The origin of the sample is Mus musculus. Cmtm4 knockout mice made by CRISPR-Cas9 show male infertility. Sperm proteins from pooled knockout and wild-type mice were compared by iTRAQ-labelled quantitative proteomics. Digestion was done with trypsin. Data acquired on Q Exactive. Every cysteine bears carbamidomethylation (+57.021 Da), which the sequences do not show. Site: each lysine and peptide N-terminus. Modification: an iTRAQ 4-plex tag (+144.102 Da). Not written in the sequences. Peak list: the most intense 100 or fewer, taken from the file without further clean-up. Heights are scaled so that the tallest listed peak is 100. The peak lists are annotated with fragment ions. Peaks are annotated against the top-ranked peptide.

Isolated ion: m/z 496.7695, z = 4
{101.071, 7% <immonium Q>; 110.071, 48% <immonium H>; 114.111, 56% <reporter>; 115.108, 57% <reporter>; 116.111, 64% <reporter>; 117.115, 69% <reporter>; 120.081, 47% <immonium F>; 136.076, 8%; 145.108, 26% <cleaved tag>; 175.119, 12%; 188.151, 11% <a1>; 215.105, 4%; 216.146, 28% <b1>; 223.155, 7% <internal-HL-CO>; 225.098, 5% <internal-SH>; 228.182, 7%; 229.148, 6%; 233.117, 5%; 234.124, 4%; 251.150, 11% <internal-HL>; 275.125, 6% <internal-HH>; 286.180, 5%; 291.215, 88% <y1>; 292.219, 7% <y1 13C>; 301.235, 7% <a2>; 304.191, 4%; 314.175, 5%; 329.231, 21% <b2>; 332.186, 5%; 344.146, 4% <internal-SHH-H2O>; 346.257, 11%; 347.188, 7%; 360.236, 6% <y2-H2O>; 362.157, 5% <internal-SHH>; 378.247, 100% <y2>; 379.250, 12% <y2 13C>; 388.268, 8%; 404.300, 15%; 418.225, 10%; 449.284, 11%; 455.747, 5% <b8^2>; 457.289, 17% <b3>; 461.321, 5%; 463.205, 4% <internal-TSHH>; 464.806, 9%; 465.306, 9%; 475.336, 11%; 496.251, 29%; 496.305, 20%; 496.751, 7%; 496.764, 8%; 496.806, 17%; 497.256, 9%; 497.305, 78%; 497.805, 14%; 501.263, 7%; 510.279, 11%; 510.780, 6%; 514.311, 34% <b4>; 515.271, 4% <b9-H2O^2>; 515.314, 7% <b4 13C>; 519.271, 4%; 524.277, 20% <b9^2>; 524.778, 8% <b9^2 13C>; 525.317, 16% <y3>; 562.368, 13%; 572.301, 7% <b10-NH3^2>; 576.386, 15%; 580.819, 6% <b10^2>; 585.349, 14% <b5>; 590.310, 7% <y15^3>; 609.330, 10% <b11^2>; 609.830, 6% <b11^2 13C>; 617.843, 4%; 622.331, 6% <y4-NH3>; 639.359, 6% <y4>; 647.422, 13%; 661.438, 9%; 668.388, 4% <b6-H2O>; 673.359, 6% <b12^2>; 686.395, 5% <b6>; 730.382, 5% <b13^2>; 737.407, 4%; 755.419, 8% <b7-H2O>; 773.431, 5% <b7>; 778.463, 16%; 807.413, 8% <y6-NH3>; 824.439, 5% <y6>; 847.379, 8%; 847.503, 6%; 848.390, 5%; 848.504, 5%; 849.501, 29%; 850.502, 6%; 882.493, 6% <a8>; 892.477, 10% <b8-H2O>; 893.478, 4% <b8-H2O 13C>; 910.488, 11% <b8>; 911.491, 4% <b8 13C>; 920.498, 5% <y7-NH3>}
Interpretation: AIQGATSHHLGQNFSK
Match confidence: 99%
Could also be: -
Modified residues: only the fixed ones
Chemical formula: C81[13C]6H138N26[15N]2O25
Calculated monoisotopic mass: 1983.0530 Da
Precursor error: -2.1 ppm
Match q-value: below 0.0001
Measured neutral mass: 1983.049 Da